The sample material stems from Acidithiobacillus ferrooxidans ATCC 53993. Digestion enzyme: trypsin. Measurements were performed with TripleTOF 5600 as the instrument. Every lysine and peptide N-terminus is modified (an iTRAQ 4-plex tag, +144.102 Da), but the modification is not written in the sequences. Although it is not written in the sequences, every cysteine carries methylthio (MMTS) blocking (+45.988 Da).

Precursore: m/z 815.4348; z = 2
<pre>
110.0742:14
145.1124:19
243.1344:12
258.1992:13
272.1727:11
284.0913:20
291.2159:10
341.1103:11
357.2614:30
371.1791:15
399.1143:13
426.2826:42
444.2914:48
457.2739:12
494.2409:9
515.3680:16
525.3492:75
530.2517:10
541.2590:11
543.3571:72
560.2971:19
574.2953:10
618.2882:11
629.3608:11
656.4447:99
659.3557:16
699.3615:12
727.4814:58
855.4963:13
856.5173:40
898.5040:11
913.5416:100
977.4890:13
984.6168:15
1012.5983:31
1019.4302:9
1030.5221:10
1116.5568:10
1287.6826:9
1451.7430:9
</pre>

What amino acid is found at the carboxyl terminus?
A = alanine.

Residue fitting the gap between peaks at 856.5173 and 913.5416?
The gap comes to 57.0243. The residue that fits is glycine (G), residue mass 57.0215.

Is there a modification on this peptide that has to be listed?
The answer is no.

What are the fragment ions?
b(2) +LV = 357.2614, b(3) +S = 444.2914, b(4) +V = 543.3571, b(5) +L = 656.4447, b(6) +A = 727.4814, b(7) +E = 856.5173, b(8) +G = 913.5416, b(9) +V = 1012.5983, b(3)-H2O = 426.2826, b(4)-H2O = 525.3492, a(4) = 515.3680, a(9) = 984.6168, IE internal = 243.1344

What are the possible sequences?
LVSVLAEGVIEGDNA
Match probability: 98%

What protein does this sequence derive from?
Small ribosomal subunit protein uS17 (rpsQ, B5ELY8), residues 77 to 91.

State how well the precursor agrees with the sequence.
Computed m/z 815.4444, giving -11.8 ppm error.

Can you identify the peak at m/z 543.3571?
The ion at m/z 543.3571 is b(4), corresponding to the first 4 residues (LVSV), charge 1+.